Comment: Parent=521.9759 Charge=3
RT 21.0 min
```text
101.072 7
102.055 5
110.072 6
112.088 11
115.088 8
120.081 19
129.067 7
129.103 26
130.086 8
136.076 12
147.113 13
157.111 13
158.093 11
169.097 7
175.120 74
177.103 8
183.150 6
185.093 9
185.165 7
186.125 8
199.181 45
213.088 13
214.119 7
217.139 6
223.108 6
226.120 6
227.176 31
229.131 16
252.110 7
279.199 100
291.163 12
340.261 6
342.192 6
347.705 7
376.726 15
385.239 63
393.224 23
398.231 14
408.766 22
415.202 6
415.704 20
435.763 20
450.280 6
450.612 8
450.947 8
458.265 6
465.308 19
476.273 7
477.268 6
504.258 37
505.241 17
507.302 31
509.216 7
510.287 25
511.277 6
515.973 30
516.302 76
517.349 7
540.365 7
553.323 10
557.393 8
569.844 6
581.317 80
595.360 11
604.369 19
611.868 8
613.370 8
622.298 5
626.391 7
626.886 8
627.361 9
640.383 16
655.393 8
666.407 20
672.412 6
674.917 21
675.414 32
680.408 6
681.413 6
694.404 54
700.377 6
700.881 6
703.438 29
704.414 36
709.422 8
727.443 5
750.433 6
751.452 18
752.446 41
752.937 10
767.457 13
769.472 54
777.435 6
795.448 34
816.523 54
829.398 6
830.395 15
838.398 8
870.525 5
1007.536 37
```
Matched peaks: Q immonium = 101.072, R-NH3 immonium = 112.088, y1-H2O = 157.111, y1-NH3 = 158.093, int PA = 169.097, y1 = 175.120, int PD-CO = 185.093, int LL-CO = 199.181, int PD = 213.088, int GPA = 226.120, int LL = 227.176, y4++ = 279.199, b6++ = 291.163, b3 = 342.192, b7++ = 347.705, y6-NH3++ = 376.726, y6++ = 385.239, b8++ = 398.231, y7++ = 435.763, b10++ = 504.258, b5 = 510.287, parent-H2O+++ = 515.973, parent-NH3+++ = 516.302, y4-NH3 = 540.365, a6 = 553.323, y4 = 557.393, b6 = 581.317, int PDLLR = 595.360, y11++ = 611.868, y12++ = 640.383, y5-NH3 = 655.393, a7 = 666.407, y5 = 672.412, b7 = 694.404, y13++ = 704.414, y6-H2O = 751.452, y6-NH3 = 752.446, a8 = 767.457, y6 = 769.472, b8-H2O = 777.435, b8 = 795.448, y7 = 870.525, b10 = 1007.536
Suggested sequence: RQGPAALTPDLLRR (99%)
Molecular formula: C67H118N24O19
Calculated monoisotopic mass: 1562.9005 Da
Explained intensity: 63%
Backbone bonds with an ion: 10 of 13
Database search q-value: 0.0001

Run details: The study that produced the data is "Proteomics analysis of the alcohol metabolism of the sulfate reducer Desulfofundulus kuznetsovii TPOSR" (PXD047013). The sample derives from Desulfofundulus sp. TPOSR. The sample: strain: TPOSR (DSM 110707); genome: GCF_011393055.1; material: cells; treatment: lactate (20 mM) as electron donor; time: mid-exponential phase. Digestion was done with trypsin. MS instrument: Orbitrap Exploris 480 | fragmentation: HCD.